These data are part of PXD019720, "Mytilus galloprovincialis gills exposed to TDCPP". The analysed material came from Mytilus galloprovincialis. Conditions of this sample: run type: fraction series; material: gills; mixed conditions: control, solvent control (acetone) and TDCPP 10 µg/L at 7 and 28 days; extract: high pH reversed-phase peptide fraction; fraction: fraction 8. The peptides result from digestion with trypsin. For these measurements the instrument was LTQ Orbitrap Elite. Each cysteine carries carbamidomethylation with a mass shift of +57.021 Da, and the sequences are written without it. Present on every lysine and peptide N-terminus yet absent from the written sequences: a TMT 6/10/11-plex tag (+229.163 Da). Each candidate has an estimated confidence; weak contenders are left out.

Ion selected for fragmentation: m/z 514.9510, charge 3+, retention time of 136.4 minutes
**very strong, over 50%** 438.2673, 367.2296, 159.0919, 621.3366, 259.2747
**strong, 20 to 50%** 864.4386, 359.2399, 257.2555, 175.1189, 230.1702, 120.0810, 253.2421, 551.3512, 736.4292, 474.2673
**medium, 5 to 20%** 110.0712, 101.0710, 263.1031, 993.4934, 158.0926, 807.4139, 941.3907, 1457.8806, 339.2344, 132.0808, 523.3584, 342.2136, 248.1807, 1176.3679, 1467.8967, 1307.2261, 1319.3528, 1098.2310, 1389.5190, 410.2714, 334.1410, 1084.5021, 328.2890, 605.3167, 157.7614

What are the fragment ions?
175.12 is y1 +R | 359.24 is y3 +AL | 474.27 is y4 +D | 621.34 is y5 +F | 807.41 is y6 +W | 864.44 is y7 +G | 367.23 is b1 +H | 438.27 is b2 +A | 551.35 is b3 +I | 736.43 is b5 +QG | 158.09 is y1-NH3 | 342.21 is y3-NH3 | 339.23 is a1 | 410.27 is a2 | 523.36 is a3 | 263.10 is internal FD | 334.14 is internal FDA | 101.07 is imm Q | 110.07 is imm H | 120.08 is imm F | 159.09 is imm W | 230.17 is whole tag

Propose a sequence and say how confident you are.
HAIQGWFDALR [very strong]

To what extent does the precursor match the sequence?
Computed m/z 514.9508, giving +0.4 ppm error.

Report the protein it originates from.
Dehydrogenase/reductase SDR family member 7 (MGAL_10B091512, A0A8B6GR12), residues 205 to 215.